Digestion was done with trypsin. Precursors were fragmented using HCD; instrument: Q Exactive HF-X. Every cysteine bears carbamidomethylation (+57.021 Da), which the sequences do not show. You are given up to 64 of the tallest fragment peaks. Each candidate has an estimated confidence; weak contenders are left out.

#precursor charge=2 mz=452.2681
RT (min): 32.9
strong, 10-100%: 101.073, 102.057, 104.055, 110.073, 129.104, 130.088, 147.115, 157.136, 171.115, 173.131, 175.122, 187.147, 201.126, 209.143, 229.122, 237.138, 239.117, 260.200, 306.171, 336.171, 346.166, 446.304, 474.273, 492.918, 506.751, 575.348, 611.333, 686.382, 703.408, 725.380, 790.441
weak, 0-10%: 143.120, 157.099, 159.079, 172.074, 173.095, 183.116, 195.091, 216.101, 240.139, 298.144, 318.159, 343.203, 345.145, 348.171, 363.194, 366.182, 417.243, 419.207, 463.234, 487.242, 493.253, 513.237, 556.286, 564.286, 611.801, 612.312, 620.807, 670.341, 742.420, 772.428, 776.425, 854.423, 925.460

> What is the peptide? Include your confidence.
- ISQESVLK [99%]

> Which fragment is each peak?
- 101.07: immonium Q
- 102.06: immonium E
- 129.10: y1-H2O
- 130.09: y1-NH3
- 147.12: y1
- 173.13: a2
- 183.12: b2-H2O
- 201.13: b2
- 260.20: y2
- 343.20: y6-H2O²⁺
- 345.15: int(SQE)
- 446.30: y4
- 575.35: y5
- 686.38: y6-NH3
- 703.41: y6
- 772.43: y7-H2O
- 790.44: y7
Probably co-isolated: MPTHVEVSAENHGLER, charge 4, m/z 452.23; its peaks: y1 175.12, y4 474.27, y5 611.33, y6 725.38, y7 854.42, y8 925.46